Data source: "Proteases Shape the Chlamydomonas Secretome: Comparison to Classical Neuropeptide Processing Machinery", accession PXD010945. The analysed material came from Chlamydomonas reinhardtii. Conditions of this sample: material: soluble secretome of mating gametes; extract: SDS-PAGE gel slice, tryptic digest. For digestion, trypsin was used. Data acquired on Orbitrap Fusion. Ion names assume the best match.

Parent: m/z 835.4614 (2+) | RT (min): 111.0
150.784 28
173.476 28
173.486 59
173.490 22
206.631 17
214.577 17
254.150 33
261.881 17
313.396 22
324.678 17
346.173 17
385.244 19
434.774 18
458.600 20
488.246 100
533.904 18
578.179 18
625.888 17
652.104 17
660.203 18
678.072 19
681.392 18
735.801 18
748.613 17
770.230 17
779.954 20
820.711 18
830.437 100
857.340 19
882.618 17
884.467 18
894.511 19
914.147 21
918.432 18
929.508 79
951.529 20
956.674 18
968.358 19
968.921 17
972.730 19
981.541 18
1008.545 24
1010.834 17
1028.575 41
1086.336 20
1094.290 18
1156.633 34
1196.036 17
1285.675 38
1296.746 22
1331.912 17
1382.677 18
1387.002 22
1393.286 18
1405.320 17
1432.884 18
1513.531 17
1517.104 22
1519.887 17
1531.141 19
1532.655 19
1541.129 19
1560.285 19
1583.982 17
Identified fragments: b3-H2O = 254.150; b4 = 385.244; y4 = 488.246; y8 = 830.437; y9 = 929.508; y10 = 1028.575; y11 = 1156.633; y12 = 1285.675
Sequences that fit: {"ASLIEQVVGTALPESR": "fairly high, 90%"}
Calculated mass: 1668.9046 Da
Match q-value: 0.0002
Source protein: Clathrin heavy chain (CHLRE_02g101400v5, A0A2K3E2B8)
Protein's organism: Chlamydomonas reinhardtii
Measured neutral mass: 1668.908 Da